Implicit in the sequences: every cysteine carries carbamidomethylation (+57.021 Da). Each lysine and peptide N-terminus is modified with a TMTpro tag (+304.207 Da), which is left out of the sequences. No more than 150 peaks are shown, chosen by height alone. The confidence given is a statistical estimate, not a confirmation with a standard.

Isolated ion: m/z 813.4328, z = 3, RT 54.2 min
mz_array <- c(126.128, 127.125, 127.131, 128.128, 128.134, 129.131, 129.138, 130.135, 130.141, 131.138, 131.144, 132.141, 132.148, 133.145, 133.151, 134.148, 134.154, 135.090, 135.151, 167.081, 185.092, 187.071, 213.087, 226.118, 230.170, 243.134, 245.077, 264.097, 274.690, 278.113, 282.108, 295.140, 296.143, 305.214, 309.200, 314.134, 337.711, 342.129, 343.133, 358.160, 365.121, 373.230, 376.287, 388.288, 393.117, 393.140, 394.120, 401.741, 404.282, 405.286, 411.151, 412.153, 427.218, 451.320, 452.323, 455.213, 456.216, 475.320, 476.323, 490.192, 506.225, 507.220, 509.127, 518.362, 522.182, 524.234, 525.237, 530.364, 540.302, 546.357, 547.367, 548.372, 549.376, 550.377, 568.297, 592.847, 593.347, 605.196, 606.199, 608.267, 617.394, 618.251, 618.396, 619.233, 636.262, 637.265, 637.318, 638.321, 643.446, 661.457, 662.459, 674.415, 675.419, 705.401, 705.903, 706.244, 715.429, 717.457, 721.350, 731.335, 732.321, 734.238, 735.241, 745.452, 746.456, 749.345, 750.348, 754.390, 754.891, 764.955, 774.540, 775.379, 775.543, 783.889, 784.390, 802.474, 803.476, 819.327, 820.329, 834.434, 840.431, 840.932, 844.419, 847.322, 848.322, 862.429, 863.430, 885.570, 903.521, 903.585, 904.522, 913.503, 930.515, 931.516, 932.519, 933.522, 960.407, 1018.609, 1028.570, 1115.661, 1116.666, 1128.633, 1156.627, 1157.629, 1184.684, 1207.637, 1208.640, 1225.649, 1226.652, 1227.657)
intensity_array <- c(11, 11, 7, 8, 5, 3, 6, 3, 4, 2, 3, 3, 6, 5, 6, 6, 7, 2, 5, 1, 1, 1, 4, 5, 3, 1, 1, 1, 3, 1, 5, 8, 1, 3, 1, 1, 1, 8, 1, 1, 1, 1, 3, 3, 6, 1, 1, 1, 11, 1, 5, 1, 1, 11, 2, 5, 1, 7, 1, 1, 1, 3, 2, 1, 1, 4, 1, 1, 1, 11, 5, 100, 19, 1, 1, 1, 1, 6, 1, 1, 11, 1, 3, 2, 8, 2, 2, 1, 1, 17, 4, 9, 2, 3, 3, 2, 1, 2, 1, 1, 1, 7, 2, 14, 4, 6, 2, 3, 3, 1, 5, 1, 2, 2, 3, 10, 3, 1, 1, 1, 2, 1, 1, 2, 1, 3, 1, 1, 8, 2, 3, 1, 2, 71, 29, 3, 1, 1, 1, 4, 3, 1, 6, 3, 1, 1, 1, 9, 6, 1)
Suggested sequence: VAAAGAGEPQS[Phospho]PDELLPK
Est. probability: 99%
Mods: phosphorylation on S11; Precursor error: +0.6 ppm; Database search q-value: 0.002; From protein: Mitochondrial import receptor subunit TOM22 homolog (TOMM22, Q9NS69); Residues: 5-22; Taxon: Homo sapiens; Observed mass: 2437.277 Da; Termini: one end was not made by the enzyme
Interpreted peaks: 451.320: y1 +K; 548.372: y2 +P; 274.690: y2++; 661.457: y3 +L; 774.540: y4 +L; 903.585: y5 +E; 1018.609: y6 +D; 1115.661: y7 +P; 754.390: y10++ +PQS[Phospho]; 404.282: b1 +V; 475.320: b2 +A; 546.357: b3 +A; 617.394: b4 +A; 674.415: b5 +G; 745.452: b6 +A; 802.474: b7 +G; 931.516: b8 +E; 1028.570: b9 +P; 1156.627: b10 +Q; 530.364: y2-H2O; 643.446: y3-H2O; 885.570: y5-H2O; 1184.684: y8-H3PO4; 592.847: y8-H3PO4++; 705.401: y10-H3PO4++; 913.503: b8-H2O; 1225.649: b11-H3PO4; 376.287: a1; 518.362: a3; 717.457: a6; 903.521: a8; 1128.633: a10; 185.092: int. PD-CO; 187.071: int. GE; 213.087: int. PD; 226.118: int. PQ; 243.134: int. EL; 245.077: int. DE; 342.129: int. PDE; 358.160: int. DEL; 393.117: int. PQS[Phospho]; 455.213: int. PDEL; 509.127: int. S[Phospho]PDE; 568.297: int. PDELL; 605.196: int. PQS[Phospho]PD; 734.238: int. PQS[Phospho]PDE; 305.214: cleaved tag; 126.128: reporter ion; 127.125: reporter ion; 127.131: reporter ion; 128.128: reporter ion; 128.134: reporter ion; 129.131: reporter ion; 129.138: reporter ion; 130.135: reporter ion; 130.141: reporter ion; 131.138: reporter ion; 131.144: reporter ion; 132.141: reporter ion; 132.148: reporter ion; 133.145: reporter ion; 133.151: reporter ion; 134.148: reporter ion; 134.154: reporter ion; 135.151: reporter ion; 343.133: int. PDE M+1; 394.120: int. PQS[Phospho] M+1; 405.286: b1 M+1; 452.323: y1 M+1; 456.216: int. PDEL M+1; 476.323: b2 M+1; 549.376: y2 M+1; 550.377: y2 M+2; 593.347: y8-H3PO4++ M+1; 606.199: int. PQS[Phospho]PD M+1; 618.396: b4 M+1; 662.459: y3 M+1; 675.419: b5 M+1; 705.903: y10-H3PO4++ M+1; 735.241: int. PQS[Phospho]PDE M+1; 746.456: b6 M+1; 754.891: y10++ M+1; 775.543: y4 M+1; 803.476: b7 M+1; 904.522: a8 M+1; 932.519: b8 M+1; 933.522: b8 M+2; 1116.666: y7 M+1; 1157.629: b10 M+1; 1226.652: b11-H3PO4 M+1; 1227.657: b11-H3PO4 M+2

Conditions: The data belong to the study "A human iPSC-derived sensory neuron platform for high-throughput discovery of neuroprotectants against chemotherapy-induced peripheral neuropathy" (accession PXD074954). The sample was obtained from Homo sapiens. Sample details: run type: fraction series; extract: Fe-NTA phosphopeptide enrichment; fraction: 18. Cleaved with trypsin. Acquisition: HCD on Orbitrap Ascend.